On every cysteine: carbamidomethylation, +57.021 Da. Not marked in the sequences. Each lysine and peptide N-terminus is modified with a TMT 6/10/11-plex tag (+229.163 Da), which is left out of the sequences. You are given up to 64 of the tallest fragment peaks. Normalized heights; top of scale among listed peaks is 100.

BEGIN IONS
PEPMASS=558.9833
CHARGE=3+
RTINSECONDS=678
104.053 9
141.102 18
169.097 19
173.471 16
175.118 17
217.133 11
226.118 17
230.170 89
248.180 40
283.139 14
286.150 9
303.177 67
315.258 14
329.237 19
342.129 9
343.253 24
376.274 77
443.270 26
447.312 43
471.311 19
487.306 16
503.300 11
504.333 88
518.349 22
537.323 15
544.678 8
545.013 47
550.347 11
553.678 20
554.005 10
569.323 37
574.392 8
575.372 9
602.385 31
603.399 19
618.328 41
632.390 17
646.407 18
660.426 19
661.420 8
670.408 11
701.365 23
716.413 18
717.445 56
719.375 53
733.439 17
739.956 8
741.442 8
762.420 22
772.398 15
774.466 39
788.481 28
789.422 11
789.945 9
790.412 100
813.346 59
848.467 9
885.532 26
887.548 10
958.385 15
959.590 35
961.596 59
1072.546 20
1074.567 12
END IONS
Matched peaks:
m/z 376.274: y(1)
m/z 504.333: y(2)
m/z 603.399: y(3)
m/z 660.426: y(4)
m/z 717.445: y(5)
m/z 788.481: y(6)
m/z 885.532: y(7)
m/z 443.270: y(7)++
m/z 503.300: b(3)
m/z 618.328: b(4)
m/z 719.375: b(5)
m/z 790.412: b(6)
m/z 1072.546: b(10)
m/z 487.306: y(2)-NH3
m/z 701.365: b(5)-H2O
m/z 772.398: b(6)-H2O
m/z 762.420: a(6)
m/z 226.118: internal PAG
m/z 283.139: internal PAGG
m/z 230.170: tag ion
Ranked matches: {"ATTN[Deamidated]TAPAGGVQK": 0.99}
Calculated monoisotopic mass: 1673.9354 Da; Precursor error: -4.4 ppm; Explained intensity: 45%; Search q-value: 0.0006; Protein: Putative RNA annealing protein (CTHT_0005620, G0RY68); Taxon: Chaetomium thermophilum; Order not shown by the fragments: A1-T3

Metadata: The sample derives from Thermochaetoides thermophila. Proteins were subjected to digestion with trypsin. Instrument = Q Exactive Plus; fragmentation = HCD.